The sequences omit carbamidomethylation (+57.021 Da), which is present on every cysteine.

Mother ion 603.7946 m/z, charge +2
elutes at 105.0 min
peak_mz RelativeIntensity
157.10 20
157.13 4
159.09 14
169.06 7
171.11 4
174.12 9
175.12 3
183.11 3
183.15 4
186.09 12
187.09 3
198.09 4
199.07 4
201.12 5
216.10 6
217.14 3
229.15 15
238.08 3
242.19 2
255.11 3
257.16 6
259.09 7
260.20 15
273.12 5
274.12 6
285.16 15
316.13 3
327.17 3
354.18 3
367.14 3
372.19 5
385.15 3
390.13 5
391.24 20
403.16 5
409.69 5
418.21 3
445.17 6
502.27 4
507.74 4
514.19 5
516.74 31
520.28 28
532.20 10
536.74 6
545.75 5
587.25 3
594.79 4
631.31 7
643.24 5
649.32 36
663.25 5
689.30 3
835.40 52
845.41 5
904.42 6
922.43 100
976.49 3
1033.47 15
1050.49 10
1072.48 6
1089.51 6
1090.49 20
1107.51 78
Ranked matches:
* VGQSWEEMLK | 99%
Mods: none
Elemental formula: C53H83N13O17S
Calculated mass: 1205.5751 Da
Mass error: -0.3 ppm
Matched intensity: 83%
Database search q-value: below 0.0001
Protein: Ferritin/DPS domain-containing protein (aq_331, O66666)
Residues: 76-85
Species: Aquifex aeolicus
Precursor neutral mass: 1205.575 Da
Order taken from the database: L9-K10
Assigned peaks: {"157.10": "b2", "159.09": "Imm-W", "186.09": "internal GQ", "198.09": "internal QS-H2O", "216.10": "internal QS", "242.19": "y2-H2O", "255.11": "internal GQS-H2O", "257.16": "a3", "259.09": "internal EE", "260.20": "y2", "273.12": "internal GQS", "274.12": "internal SW", "285.16": "b3", "316.13": "internal WE", "354.18": "b4-H2O", "372.19": "b4", "385.15": "internal SWE-H2O", "390.13": "internal EEM", "391.24": "y3", "403.16": "internal SWE", "409.69": "y6-NH3++", "418.21": "y6++", "445.17": "internal WEE", "502.27": "y4-H2O", "516.74": "y8-H2O++", "520.28": "y4", "532.20": "internal SWEE", "545.75": "y9-NH3++", "594.79": "parent-H2O++", "631.31": "y5-H2O", "649.32": "y5", "835.40": "y6", "904.42": "y7-H2O", "922.43": "y7", "1033.47": "y8-NH3", "1050.49": "y8", "1089.51": "y9-H2O", "1090.49": "y9-NH3", "1107.51": "y9"}

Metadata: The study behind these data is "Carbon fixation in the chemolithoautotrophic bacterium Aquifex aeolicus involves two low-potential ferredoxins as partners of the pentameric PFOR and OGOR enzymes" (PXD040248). The sample derives from Aquifex aeolicus. Experimental condition: strain: VF5; material: cells; medium: SME mineral medium with thiosulfate under H2/CO2; time: late exponential phase; extract: total protein extract (5% SDS), S-Trap digestion. The peptides come from proteins digested with trypsin. Precursors were fragmented using HCD; instrument: Q Exactive.